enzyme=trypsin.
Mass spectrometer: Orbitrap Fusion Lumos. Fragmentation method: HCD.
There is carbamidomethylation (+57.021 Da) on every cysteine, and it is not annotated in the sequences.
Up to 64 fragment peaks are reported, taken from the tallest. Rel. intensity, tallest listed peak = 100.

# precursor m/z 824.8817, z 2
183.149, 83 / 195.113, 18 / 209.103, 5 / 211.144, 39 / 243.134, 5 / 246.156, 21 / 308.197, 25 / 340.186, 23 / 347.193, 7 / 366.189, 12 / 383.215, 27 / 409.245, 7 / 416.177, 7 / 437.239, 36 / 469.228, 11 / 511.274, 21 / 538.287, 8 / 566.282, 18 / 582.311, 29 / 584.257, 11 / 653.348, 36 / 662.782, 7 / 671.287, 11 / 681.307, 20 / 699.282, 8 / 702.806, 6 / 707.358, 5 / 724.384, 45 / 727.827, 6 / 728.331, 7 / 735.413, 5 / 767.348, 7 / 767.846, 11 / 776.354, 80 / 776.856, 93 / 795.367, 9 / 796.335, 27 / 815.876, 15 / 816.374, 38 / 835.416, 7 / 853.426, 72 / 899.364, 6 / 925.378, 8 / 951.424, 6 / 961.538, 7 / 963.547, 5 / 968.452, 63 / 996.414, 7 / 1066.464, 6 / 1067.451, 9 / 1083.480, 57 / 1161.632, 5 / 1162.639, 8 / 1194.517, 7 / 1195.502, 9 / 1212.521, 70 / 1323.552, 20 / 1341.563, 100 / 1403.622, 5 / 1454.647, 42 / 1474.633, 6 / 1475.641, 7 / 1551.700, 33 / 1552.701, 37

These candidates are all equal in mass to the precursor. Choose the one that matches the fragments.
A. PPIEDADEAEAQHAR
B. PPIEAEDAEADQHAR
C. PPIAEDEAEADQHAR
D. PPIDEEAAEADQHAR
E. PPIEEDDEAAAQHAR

E
b and y ions that find a matching peak: 17 for A, 15 for B, 13 for C, 15 for D and 26 for E.

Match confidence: confident, 99%
Peak assignments: y12 = 1341.56 | y14^2+i = 776.86 | int(PI-CO) = 183.15 | y14^2 = 776.35 | y8 = 853.43 | y11 = 1212.52 | y9 = 968.45 | y10 = 1083.48 | y7 = 724.38 | y13 = 1454.65 | int(PI) = 211.14 | parent-NH3^2 = 816.37 | y14+i = 1552.70 | b4 = 437.24 | y6 = 653.35 | y14 = 1551.70 | y5 = 582.31 | b7 = 796.34 | y3 = 383.22 | b3 = 308.20 | int(PIE) = 340.19 | y2 = 246.16 | y4 = 511.27 | y12-H2O = 1323.55 | b6 = 681.31 | b5 = 566.28 | b2 = 195.11 | parent-H2O^2 = 815.88 | y3-NH3 = 366.19 | y12^2 = 671.29 | int(PIEED) = 584.26 | int(PIEE) = 469.23 | y14-NH3^2 = 767.85 | b10 = 1067.45 | y11-NH3 = 1195.50 | a5 = 538.29 | int(PIEEDD) = 699.28 | b8 = 925.38 | b9 = 996.41 | y11-H2O = 1194.52 | y8-H2O = 835.42 | y14-H2O^2 = 767.35 | b14+i = 1475.64 | y13^2+i = 728.33 | a4 = 409.25 | b14 = 1474.63 | y13^2 = 727.83 | y9-NH3 = 951.42 | int(HA) = 209.10 | int(IE) = 243.13 | y7-NH3 = 707.36